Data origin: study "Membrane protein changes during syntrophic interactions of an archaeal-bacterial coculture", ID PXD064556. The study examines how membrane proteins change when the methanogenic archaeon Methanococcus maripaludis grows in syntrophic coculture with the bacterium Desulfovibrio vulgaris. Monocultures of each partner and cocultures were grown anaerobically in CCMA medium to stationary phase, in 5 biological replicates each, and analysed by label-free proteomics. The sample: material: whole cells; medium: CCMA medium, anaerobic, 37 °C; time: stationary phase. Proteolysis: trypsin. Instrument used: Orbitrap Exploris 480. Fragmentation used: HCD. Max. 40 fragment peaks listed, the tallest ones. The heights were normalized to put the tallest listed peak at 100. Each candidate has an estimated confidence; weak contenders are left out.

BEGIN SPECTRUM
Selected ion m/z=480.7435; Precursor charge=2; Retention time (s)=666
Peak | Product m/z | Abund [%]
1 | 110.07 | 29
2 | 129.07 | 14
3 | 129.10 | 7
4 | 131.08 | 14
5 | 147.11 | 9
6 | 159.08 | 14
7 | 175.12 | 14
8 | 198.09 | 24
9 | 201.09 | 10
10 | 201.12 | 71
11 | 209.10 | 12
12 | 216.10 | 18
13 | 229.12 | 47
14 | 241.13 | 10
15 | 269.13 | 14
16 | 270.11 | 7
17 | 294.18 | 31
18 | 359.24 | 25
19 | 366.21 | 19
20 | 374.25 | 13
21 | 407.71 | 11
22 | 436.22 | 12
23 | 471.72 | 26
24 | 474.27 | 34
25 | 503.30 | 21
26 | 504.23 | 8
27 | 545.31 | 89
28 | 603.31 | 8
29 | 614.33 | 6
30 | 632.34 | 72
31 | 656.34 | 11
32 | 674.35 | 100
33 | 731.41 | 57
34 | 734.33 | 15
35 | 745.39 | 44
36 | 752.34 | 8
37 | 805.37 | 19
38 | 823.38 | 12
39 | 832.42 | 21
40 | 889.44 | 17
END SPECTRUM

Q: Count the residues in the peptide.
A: Length: 10 residues.

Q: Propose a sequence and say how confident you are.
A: AGSAEADALR (confidence 99%)

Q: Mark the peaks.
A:
y6+ 674.35
y5+ 545.31
y7+ 745.39
y4+ 474.27
y3+ 359.24
b3-H2O+ 198.09
y8+ 832.42
b3+ 216.10
y9+ 889.44
b2+ 129.07
internal-SA 159.08
b4-H2O+ 269.13
y1+ 175.12
internal-SA-CO 131.08
y9-H2O++ 436.22
y8-H2O++ 407.71
y6-H2O+ 656.34
internal-AE 201.09
Looks chimeric with: DLVEEARK, charge 2, m/z 480.27; its peaks: y1+ 147.11, b2+ 229.12, y3+ 374.25, y4+ 503.30, y5+ 632.34, y6+ 731.41